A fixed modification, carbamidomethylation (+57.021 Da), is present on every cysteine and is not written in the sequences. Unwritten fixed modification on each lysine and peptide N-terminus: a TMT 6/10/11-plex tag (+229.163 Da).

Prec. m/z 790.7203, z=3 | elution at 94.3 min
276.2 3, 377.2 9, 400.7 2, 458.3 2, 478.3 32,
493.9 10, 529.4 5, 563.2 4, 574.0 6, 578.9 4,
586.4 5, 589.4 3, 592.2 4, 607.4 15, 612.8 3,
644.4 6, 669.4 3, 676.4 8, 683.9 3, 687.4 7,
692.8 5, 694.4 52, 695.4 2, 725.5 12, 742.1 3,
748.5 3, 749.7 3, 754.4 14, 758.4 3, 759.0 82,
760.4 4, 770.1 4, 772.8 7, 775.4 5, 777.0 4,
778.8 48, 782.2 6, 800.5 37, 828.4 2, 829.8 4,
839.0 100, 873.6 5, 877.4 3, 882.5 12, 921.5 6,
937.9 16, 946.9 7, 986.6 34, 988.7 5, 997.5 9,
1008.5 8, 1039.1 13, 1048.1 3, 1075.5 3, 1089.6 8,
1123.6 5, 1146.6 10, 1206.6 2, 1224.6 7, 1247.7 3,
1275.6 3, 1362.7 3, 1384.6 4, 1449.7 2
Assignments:
276.2  y2
377.2  y3
458.3  b2
478.3  y4
493.9  b6^2
586.4  b3
589.4  y5-18
607.4  y5
612.8  y11^2
669.4  b4-18
676.4  y6-18
687.4  b4
692.8  y12^2
694.4  y6
695.4  y6 13C
725.5  b10^2
775.4  y7-18
800.5  b5
839.0  b12^2
873.6  b13-18^2
882.5  b13^2
921.5  y8
937.9  b14-18^2
946.9  b14^2
986.6  b6
988.7  b15-18^2
997.5  b15^2 or y17-18^2
1008.5  y9
1039.1  b16-18^2
1048.1  b16^2
1089.6  b17-18^2
1123.6  y10
1146.6  b7
1206.6  y11-18
1224.6  y11
1247.7  b8
1362.7  b9
1384.6  y12
1449.7  b10
Candidate peptides:
1. EVQTLWCTDSQVSETTTR (confidence 99%)
Modifications: only the fixed ones
Monoisotopic mass: 2369.1372 Da
Bonds covered: 14 of 17
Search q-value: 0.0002
Precursor neutral mass: 2369.139 Da

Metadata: Source organism: Homo sapiens. The proteins had been digested by trypsin. Acquired on Orbitrap Fusion Lumos with CID. The fragment scans are low resolution (about ±0.5 m/z).